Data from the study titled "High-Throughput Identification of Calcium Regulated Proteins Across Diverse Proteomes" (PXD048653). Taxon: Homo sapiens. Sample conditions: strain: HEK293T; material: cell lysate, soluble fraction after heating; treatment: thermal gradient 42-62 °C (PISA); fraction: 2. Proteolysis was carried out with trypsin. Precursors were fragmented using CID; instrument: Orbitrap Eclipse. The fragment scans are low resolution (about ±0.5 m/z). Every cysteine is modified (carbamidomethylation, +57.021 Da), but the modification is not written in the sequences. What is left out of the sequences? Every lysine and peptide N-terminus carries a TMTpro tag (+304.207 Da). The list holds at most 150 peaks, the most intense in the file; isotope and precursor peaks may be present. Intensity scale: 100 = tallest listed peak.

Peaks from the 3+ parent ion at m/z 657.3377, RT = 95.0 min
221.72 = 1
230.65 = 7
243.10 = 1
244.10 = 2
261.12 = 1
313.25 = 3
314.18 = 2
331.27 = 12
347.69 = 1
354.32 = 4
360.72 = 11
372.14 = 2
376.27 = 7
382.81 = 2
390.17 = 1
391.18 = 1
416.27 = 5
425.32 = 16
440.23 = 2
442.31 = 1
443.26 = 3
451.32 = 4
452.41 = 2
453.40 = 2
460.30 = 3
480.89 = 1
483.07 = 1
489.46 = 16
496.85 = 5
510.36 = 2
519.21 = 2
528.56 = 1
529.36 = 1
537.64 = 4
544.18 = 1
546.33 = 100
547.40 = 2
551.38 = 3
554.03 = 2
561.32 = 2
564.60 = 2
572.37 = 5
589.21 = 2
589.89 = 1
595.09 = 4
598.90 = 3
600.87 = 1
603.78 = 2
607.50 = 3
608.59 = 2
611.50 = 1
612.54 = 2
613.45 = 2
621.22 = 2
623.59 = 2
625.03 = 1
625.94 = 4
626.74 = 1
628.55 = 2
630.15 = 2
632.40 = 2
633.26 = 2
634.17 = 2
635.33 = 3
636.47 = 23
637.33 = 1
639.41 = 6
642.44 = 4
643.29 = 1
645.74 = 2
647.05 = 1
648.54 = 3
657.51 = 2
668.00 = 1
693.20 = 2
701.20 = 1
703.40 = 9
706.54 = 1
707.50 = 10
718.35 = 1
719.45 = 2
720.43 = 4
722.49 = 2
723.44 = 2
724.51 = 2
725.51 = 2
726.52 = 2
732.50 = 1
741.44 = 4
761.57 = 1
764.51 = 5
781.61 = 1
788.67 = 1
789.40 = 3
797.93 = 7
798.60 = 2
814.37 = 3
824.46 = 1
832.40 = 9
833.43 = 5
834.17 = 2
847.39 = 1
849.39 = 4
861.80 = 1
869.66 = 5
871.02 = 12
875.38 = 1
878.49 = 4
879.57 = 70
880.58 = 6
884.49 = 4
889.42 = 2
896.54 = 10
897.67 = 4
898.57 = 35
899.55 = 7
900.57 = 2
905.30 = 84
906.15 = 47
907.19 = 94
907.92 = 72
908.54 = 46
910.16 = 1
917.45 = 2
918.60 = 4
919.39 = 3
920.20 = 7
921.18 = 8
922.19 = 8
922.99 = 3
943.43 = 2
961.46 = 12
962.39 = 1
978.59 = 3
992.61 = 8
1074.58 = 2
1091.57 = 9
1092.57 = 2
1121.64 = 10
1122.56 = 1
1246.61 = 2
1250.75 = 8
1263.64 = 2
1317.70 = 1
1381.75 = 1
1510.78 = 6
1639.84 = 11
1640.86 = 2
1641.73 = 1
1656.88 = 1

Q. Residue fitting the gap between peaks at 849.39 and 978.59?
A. With a residue mass of 129.04, glutamate (E) matches the gap of 129.20.

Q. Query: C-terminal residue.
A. Residue: arginine (R).

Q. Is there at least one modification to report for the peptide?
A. No, there is none to report.

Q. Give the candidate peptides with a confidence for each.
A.
1. ALFAGDIEEMEERR (99%)

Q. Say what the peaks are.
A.
* 230.65 = y3++
* 313.25 = y2-H2O
* 331.27 = y2
* 360.72 = y5++
* 376.27 = b1
* 425.32 = y6++
* 443.26 = y3-NH3
* 460.30 = y3
* 489.46 = b2
* 496.85 = b7++
* 546.33 = y8++
* 572.37 = y4-NH3
* 603.78 = y9++
* 625.94 = b9++
* 636.47 = b3
* 637.33 = b3 isotope
* 703.40 = y5-NH3
* 707.50 = b4
* 720.43 = y5
* 741.44 = y12++
* 764.51 = b5
* 797.93 = y13++
* 832.40 = y6-NH3
* 833.43 = y6-NH3 isotope
* 849.39 = y6
* 879.57 = b6
* 880.58 = b6 isotope
* 898.57 = b13++
* 961.46 = y7-NH3
* 962.39 = y7-NH3 isotope
* 978.59 = y7
* 992.61 = b7
* 1074.58 = y8-NH3
* 1091.57 = y8
* 1092.57 = y8 isotope
* 1121.64 = b8
* 1122.56 = b8 isotope
* 1246.61 = y10-NH3
* 1250.75 = b9
* 1510.78 = b11
* 1639.84 = b12
* 1640.86 = b12 isotope

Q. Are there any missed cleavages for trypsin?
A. 1 missed: after R13.